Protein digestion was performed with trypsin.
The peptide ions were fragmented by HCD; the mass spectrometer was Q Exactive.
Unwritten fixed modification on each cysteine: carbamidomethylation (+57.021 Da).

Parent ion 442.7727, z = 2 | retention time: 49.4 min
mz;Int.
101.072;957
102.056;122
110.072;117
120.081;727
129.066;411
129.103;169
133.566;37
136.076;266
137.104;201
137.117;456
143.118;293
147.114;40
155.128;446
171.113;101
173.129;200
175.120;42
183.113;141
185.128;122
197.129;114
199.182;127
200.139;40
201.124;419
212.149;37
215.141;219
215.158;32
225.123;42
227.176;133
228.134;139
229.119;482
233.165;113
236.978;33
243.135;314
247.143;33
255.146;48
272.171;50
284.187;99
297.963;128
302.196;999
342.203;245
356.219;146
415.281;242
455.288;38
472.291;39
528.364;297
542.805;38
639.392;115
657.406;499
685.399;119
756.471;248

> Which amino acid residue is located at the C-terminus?
K = lysine.

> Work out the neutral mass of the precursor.
(m/z − 1.00728) × 2 = 883.531 Da.

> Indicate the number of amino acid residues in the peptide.
It has 8 residues.

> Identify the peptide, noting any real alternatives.
GAVEIIFK[Label:13C(6)15N(2)]
Probability correct: 0.99

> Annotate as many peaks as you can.
* 302.196 = y2
* 101.072 = a2
* 120.081 = immonium F
* 657.406 = y5
* 229.119 = VE internal
* 137.117 = y1-H2O
* 155.128 = y1
* 201.124 = VE-CO internal
* 129.066 = b2
* 243.135 = EI internal
* 528.364 = y4
* 143.118 = AV-CO internal
* 756.471 = y6
* 342.203 = VEI internal
* 415.281 = y3
* 215.141 = EI-CO internal
* 356.219 = EII internal
* 228.134 = b3
* 227.176 = II internal
* 199.182 = II-CO internal
* 102.056 = immonium E
* 639.392 = y5-H2O
* 171.113 = AV internal
* 284.187 = y2-H2O
* 225.123 = EI-H2O internal
* 200.139 = a3
* 455.288 = VEII internal

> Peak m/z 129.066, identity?
m/z 129.066 is due to b2, that is, the first 2 residues (GA), charge 1+.